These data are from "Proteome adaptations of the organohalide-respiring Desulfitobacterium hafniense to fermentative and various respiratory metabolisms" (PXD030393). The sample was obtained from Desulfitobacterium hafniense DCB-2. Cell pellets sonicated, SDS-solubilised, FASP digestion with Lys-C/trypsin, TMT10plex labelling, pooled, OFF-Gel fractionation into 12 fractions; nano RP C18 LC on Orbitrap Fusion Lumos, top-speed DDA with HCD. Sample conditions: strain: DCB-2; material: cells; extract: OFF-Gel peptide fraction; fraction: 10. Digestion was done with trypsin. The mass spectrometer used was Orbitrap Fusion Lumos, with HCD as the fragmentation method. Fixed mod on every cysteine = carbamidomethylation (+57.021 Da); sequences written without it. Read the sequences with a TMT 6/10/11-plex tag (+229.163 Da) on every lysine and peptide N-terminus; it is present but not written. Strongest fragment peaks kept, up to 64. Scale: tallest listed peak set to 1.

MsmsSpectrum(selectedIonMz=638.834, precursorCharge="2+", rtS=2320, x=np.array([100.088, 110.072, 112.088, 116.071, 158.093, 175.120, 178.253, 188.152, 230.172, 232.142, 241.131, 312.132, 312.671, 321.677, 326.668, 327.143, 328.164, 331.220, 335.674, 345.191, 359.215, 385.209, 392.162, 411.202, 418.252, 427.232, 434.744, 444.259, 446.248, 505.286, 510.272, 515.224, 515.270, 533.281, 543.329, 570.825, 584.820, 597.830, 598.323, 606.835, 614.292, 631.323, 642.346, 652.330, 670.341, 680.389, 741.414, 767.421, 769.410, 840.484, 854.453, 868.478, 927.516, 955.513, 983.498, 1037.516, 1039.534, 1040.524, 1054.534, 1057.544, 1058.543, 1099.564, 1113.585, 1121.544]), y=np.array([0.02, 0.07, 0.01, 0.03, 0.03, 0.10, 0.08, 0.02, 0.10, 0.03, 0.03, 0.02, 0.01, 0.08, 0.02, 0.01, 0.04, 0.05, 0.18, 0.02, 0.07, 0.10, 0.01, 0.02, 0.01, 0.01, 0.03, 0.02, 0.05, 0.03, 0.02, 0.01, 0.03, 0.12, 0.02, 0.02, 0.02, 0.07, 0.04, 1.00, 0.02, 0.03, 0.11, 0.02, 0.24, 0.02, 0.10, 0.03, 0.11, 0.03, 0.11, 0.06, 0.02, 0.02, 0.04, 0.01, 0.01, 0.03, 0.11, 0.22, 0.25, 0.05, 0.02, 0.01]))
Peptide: ESSHVVSM[Oxidation]R
Confidence: secure, 99%
PTMs: oxidation on M8
Share of listed intensity explained: 69%
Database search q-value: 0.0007
Measured neutral mass: 1275.653 Da
Stretches of unproven order: none
Peak assignments: y1 at 175.12 | b1 at 359.22 | b2 at 446.25 | b3 at 533.28 | b4 at 670.34 | b4++ at 335.67 | b5 at 769.41 | b5++ at 385.21 | b6 at 868.48 | b6++ at 434.74 | b7 at 955.51 | y1-NH3 at 158.09 | y3-CH4SO at 345.19 | y3-NH3 at 392.16 | y4-CH4SO at 444.26 | y5-CH4SO at 543.33 | y6-CH4SO at 680.39 | y7-CH4SO at 767.42 | y8-CH4SO at 854.45 | b3-H2O at 515.27 | b4-H2O at 652.33 | b4-H2O++ at 326.67 | a1 at 331.22 | a2 at 418.25 | a3 at 505.29 | a4 at 642.35 | a5 at 741.41 | a6 at 840.48 | a7 at 927.52 | parent-CH4SO++ at 606.84 | int. SSH at 312.13 | int. SSHV at 411.20 | imm(H) at 110.07 | imm(R-NH3) at 112.09 | intact tag at 230.17